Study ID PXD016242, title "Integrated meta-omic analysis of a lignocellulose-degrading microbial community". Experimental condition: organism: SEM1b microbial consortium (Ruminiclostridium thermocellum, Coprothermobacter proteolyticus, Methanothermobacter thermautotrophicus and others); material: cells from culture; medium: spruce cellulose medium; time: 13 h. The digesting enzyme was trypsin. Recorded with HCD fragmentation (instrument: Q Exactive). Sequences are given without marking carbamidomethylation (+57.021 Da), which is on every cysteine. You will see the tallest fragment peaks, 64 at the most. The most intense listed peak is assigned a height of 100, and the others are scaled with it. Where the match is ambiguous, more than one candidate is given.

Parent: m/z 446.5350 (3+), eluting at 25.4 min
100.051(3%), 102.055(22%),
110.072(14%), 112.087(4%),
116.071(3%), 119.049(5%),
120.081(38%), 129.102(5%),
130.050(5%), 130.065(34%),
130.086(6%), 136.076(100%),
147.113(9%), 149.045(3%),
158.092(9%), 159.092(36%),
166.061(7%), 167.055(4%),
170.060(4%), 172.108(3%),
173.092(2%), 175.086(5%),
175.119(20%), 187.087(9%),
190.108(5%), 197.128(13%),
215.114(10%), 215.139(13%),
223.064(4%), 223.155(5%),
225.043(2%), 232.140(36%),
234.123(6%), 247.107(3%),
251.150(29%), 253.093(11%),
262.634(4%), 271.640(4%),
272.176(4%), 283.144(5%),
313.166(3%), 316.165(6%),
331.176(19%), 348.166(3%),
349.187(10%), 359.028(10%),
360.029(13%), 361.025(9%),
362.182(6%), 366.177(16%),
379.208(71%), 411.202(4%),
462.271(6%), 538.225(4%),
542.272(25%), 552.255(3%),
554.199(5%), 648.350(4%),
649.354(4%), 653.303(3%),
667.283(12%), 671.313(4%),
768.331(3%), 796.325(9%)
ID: LHDWDEYFGR (confidence 0.99)
Calculated mass: 1336.5836 Da; Matched intensity: 66%; Bond coverage: 8 of 9; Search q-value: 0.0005; Protein's organism: Acetivibrio thermocellus; Observed mass: 1336.583 Da; Order not shown by the fragments: L1-H2
Annotated peaks: 175.119 y1 +R, 232.140 y2 +G, 379.208 y3 +F, 190.108 y3²⁺, 542.272 y4 +Y, 271.640 y4²⁺, 671.313 y5 +E, 251.150 b2 +LH, 366.177 b3 +D, 552.255 b4 +W, 667.283 b5 +D, 796.325 b6 +E, 158.092 y1-NH3, 215.114 y2-NH3, 362.182 y3-NH3, 653.303 y5-H2O, 768.331 y6-H2O, 348.166 b3-H2O, 223.155 a2, 253.093 int HD, 554.199 int HDWD, 102.055 imm(E), 110.072 imm(H), 112.087 imm(R-NH3), 120.081 imm(F), 136.076 imm(Y), 159.092 imm(W)